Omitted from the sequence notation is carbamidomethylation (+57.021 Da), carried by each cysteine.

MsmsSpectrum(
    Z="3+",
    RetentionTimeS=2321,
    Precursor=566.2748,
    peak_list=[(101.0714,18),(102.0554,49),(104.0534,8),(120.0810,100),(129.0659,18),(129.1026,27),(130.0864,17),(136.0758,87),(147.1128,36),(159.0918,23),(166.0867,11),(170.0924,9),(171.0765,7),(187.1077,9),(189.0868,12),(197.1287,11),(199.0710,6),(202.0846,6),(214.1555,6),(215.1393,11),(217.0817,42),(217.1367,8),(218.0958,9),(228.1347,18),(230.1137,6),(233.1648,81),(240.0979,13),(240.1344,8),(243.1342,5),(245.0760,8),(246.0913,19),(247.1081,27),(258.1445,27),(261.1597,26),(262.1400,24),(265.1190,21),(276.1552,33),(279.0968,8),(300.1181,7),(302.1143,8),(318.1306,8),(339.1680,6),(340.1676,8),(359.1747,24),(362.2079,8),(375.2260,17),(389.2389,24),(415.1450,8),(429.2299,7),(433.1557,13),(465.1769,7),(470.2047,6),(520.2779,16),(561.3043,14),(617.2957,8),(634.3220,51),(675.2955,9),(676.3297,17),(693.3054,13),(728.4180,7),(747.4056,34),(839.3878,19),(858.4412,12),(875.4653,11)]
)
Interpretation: FITDTDEQINMIEK
P(correct): 0.99
Mods: none; Monoisotopic mass: 1695.8026 Da; Matched intensity: 66%; Backbone bonds with an ion: 10 of 13; Observed mass: 1695.803 Da
Assigned peaks:
imm. Q	101.07
imm. E	102.06
imm. M	104.05
imm. F	120.08
y1-H2O	129.10
y1-NH3	130.09
y1	147.11
internal TD-CO	189.09
internal IT-H2O	197.13
internal TD-H2O	199.07
internal IT	215.14
internal TD	217.08
internal NM-CO	218.10
internal IN	228.13
a2	233.16
internal IE	243.13
internal DE	245.08
internal NM	246.09
y2-H2O	258.14
b2	261.16
y2	276.16
internal TDT-H2O	300.12
internal TDT	318.13
internal INM	359.17
b3	362.21
y3	389.24
y7-H2O++	429.23
internal TDTD	433.16
y4	520.28
y5-NH3	617.30
y5	634.32
b6-H2O	675.30
b6	693.31
y6	747.41
y7-NH3	858.44
y7	875.47

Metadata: Enzymatic digestion was performed using trypsin. These are HCD spectra acquired on Q Exactive HF.